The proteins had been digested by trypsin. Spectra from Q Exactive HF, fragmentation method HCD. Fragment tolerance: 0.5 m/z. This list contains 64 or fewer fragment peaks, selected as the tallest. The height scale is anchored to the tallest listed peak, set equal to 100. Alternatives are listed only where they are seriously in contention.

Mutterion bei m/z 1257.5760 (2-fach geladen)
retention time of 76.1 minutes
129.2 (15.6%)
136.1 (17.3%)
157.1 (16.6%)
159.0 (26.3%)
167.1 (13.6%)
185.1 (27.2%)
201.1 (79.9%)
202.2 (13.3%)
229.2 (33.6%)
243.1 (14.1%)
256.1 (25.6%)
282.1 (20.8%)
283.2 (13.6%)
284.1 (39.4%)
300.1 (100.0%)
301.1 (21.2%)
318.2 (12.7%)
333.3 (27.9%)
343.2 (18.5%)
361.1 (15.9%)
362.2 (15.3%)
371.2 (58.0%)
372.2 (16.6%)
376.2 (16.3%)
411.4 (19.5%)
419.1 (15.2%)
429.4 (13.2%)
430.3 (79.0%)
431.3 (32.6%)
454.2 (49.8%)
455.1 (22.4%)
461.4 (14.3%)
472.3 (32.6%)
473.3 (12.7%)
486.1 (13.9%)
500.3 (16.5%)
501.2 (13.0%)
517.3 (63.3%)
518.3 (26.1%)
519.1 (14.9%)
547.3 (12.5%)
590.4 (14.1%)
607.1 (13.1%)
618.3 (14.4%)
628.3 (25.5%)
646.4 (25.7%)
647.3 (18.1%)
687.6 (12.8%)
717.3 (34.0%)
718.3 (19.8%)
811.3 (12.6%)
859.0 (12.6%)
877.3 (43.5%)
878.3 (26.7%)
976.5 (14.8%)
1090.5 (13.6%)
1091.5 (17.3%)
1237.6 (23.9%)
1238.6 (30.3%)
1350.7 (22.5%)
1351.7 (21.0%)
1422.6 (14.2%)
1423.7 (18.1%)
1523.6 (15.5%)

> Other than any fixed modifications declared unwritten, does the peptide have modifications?
Yes. Modification entry: carbamidomethylation on C16.

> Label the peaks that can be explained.
333.3 is y2 +WK; 430.3 is y3 +P; 517.3 is y4 +S; 646.4 is y5 +E; 717.3 is y6 +A; 877.3 is y7 +C[Carbamidomethyl]; 976.5 is y8 +V; 1090.5 is y9 +N; 1237.6 is y10 +F; 1350.7 is y11 +L; 229.2 is b2 +DL; 129.2 is y1-H2O; 500.3 is y4-NH3; 628.3 is y5-H2O; 811.3 is b8-H2O; 201.1 is a2; 136.1 is immonium Y; 159.0 is immonium W; 518.3 is y4 M+1; 718.3 is y6 M+1; 878.3 is y7 M+1; 1351.7 is y11 M+1

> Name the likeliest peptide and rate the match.
DLEPSDATYTALFNVC[Carbamidomethyl]AESPWK
Probability: 99%

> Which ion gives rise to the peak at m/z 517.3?
The ion y4 accounts for m/z 517.3: the last 4 residues (SPWK), charge 1+.

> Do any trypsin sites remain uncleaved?
Zero.

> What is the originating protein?
Pentatricopeptide repeat-containing protein 1, mitochondrial (PTCD1, O75127), residues 203 to 224.